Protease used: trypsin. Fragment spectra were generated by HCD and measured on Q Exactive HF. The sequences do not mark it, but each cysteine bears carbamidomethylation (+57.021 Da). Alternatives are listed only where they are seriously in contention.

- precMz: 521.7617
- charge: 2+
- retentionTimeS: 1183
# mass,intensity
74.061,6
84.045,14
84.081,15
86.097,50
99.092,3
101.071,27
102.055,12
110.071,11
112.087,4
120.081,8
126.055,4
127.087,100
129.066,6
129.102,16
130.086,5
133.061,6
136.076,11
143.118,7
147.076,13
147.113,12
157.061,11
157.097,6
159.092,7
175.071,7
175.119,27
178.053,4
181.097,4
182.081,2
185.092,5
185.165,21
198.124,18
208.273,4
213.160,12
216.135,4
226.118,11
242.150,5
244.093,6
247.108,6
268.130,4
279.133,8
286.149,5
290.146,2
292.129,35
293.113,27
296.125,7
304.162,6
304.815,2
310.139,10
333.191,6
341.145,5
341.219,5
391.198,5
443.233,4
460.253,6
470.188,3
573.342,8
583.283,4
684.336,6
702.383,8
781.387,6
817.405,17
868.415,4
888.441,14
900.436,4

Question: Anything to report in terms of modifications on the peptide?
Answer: No modifications to list.

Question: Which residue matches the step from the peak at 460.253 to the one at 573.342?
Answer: Spacing 113.089 -> leucine or isoleucine (L/I), residue mass 113.084.

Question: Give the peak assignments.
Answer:
  175.119 y1+
  460.253 y4+
  573.342 y5+
  702.383 y6+
  244.093 b2+
  341.145 b3+
  470.188 b4+
  583.283 b5+
  868.415 b8+
  443.233 y4-NH3+
  102.055 a1+
  84.045 immonium E-H2O
  86.097 immonium L/I
  112.087 immonium R-NH3

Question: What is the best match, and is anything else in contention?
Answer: ENPELVEGR 95%